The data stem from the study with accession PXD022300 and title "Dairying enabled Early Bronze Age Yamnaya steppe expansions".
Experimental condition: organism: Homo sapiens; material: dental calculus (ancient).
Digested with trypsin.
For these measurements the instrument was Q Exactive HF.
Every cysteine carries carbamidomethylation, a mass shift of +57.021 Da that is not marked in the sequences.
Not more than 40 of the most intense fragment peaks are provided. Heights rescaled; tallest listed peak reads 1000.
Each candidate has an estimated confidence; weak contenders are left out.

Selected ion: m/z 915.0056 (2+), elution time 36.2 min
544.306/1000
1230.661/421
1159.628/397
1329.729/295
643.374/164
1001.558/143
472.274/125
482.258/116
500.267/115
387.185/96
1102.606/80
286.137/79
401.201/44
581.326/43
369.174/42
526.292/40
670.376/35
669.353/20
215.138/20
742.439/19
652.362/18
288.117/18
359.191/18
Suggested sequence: LTEGVVAGTGTTVVPAGTAK, probability 99%
Precursor error: +1.3 ppm
Intensity explained: 98%
Precursor neutral mass: 1827.997 Da
Residues the ladder does not order: L1-T2, E3-G4, G10-T12, P15-K20
Identified fragments: 544.31 y6 | 1230.66 y14 | 1159.63 y13 | 1329.73 y15 | 643.37 y7 | 1001.56 y11 | 472.27 a5 | 482.26 b5-18 | 500.27 b5 | 387.19 internal TEGV | 1102.61 y12 | 286.14 internal EGV | 401.20 b4 | 581.33 b6-18 | 526.29 y6-18 | 670.38 b7 | 215.14 b2 | 742.44 y8 | 652.36 b7-18 | 288.12 internal TEG | 359.19 y4-17